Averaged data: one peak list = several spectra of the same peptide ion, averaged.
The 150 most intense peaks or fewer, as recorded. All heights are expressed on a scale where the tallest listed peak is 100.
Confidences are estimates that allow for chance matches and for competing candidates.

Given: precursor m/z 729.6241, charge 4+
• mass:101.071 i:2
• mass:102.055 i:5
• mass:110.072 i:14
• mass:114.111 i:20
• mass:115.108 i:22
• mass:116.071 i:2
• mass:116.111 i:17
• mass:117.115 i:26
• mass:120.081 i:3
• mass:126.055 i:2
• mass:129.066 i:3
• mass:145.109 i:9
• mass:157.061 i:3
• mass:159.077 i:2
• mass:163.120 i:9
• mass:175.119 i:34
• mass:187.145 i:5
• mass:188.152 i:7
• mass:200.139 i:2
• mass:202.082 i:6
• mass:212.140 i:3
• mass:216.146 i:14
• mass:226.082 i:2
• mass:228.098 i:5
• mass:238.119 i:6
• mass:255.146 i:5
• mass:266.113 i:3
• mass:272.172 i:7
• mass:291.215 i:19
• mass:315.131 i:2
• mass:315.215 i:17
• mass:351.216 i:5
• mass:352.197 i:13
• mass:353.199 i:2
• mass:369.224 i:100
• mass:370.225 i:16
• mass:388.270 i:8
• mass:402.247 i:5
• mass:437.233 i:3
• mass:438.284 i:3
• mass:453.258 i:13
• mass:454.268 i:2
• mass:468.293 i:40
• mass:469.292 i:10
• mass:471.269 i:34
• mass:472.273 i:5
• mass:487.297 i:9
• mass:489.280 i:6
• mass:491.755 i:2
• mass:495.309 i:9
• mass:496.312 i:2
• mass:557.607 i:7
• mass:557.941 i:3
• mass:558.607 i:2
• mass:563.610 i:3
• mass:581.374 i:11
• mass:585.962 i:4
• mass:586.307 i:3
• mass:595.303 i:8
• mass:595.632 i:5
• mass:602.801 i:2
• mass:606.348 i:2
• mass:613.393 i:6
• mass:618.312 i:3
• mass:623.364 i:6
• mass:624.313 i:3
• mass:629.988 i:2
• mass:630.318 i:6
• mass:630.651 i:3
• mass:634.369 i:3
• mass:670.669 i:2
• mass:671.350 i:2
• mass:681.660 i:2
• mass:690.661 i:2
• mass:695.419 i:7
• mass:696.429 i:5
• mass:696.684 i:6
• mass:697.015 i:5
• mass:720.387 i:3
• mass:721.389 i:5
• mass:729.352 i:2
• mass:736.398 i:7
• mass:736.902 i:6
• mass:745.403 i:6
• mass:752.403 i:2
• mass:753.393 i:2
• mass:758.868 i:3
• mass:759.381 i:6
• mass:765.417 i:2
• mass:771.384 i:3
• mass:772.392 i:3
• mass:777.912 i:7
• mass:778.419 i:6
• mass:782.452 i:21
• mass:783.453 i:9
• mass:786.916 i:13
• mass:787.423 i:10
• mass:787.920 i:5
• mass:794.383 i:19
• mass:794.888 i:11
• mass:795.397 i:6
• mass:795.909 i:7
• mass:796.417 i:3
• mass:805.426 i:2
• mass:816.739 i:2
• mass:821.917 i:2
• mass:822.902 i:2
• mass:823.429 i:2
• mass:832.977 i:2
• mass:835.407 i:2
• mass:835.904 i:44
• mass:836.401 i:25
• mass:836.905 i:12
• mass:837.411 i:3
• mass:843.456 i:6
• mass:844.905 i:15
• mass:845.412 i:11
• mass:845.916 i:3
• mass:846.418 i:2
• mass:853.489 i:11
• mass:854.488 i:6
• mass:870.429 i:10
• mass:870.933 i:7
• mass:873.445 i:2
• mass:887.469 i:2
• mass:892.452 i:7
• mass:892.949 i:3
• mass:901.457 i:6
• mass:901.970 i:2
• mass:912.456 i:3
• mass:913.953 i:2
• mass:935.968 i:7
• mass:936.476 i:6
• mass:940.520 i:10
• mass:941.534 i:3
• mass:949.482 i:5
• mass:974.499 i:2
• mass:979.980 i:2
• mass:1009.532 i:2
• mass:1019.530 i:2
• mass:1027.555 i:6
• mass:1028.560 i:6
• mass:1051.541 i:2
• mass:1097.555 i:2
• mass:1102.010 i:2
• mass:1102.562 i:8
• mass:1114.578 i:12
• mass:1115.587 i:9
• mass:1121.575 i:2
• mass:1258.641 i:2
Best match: (itraq4)-AVSSPPTS(ph)PRPGSAATISSSASNIVPPR, 55%; alternatively (itraq4)-AVSSPPTSPRPGS(ph)AATISSSASNIVPPR, 20%; alternatively (itraq4)-AVSSPPT(ph)SPRPGSAATISSSASNIVPPR, 15%; alternatively (itraq4)-AVSS(ph)PPTSPRPGSAATISSSASNIVPPR, 10%
Annotated peaks for the first candidate:
reporter: 114.111
reporter: 115.108
reporter: 116.111
reporter: 117.115
cleaved tag: 145.109
internal-SA: 159.077
y1: 175.119
a1: 188.152
internal-SN: 202.082
b1: 216.146
y2-NH3: 255.146
y2: 272.172
b2: 315.215
y3-H2O: 351.216
y3-NH3: 352.197
y3-NH3 iso1: 353.199
y3: 369.224
y3 iso1: 370.225
b3: 402.247
y4: 468.293
y4 iso1: 469.292
b4-H2O: 471.269
b4-H2O iso1: 472.273
b4: 489.280
y5: 581.374
b10++: 602.801
y6: 695.419
y6 iso1: 696.429
b15-H3PO4++: 745.403
b14++: 758.868
y7: 782.452
y7 iso1: 783.453
b15++: 794.383
b15++ iso1: 794.888
b15++ iso2: 795.397
b15++ iso3: 795.909
b16-H2O++: 835.904
b16-H2O++ iso1: 836.401
b16-H2O++ iso2: 836.905
b16-H2O++ iso3: 837.411
b16++: 844.905
b16++ iso1: 845.412
b16++ iso2: 845.916
b16++ iso3: 846.418
y8: 853.489
y8 iso1: 854.488
b17-H2O++: 892.452
b17-H2O++ iso1: 892.949
b17++: 901.457
b17++ iso1: 901.970
b18-H2O++: 935.968
b18-H2O++ iso1: 936.476
y9: 940.520
y9 iso1: 941.534
y10: 1027.555
y10 iso1: 1028.560
y11-NH3: 1097.555
y11: 1114.578
y11 iso1: 1115.587

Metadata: The biological material was derived from Mus musculus. Which fragmentation method? HCD.